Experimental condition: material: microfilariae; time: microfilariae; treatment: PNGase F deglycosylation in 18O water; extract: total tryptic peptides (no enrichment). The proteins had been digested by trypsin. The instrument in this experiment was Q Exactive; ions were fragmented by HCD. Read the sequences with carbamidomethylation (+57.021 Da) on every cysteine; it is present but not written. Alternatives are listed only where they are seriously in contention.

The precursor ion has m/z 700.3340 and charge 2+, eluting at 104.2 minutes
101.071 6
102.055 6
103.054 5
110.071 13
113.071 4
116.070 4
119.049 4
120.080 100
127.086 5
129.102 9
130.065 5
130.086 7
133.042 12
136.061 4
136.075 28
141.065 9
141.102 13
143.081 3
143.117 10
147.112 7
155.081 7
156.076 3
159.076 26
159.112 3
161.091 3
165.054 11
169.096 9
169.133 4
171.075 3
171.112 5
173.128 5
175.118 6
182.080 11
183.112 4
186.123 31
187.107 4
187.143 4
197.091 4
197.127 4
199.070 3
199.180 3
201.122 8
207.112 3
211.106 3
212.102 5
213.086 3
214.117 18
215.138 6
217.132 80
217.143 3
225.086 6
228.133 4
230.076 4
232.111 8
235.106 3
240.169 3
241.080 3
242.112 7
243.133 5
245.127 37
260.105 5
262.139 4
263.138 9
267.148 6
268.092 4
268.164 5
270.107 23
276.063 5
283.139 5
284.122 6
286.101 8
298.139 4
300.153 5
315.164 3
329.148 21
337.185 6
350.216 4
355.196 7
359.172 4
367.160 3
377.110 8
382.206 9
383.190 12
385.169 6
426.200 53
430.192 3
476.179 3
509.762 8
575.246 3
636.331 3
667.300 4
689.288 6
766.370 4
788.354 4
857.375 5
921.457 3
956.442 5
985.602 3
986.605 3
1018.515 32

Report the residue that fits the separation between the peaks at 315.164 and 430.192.
For a gap of 115.028, the match is aspartate (D), with residue mass 115.027.

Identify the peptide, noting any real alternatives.
NVTDCVVSVPFY (confident)

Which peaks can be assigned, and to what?
* 120.080 = immonium F
* 133.042 = immonium C(cam)
* 136.075 = immonium Y
* 182.080 = y1
* 186.123 = a2
* 197.091 = b2-NH3
* 214.117 = b2
* 298.139 = b3-NH3
* 315.164 = b3
* 329.148 = y2
* 359.172 = CVV internal
* 377.110 = TDC internal
* 426.200 = y3
* 430.192 = b4
* 476.179 = VTDC internal
* 689.288 = b6
* 788.354 = b7
* 857.375 = b8-H2O
* 956.442 = b9-H2O

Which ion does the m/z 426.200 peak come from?
Identity of m/z 426.200: y3 - the last 3 residues (PFY), charge 1+.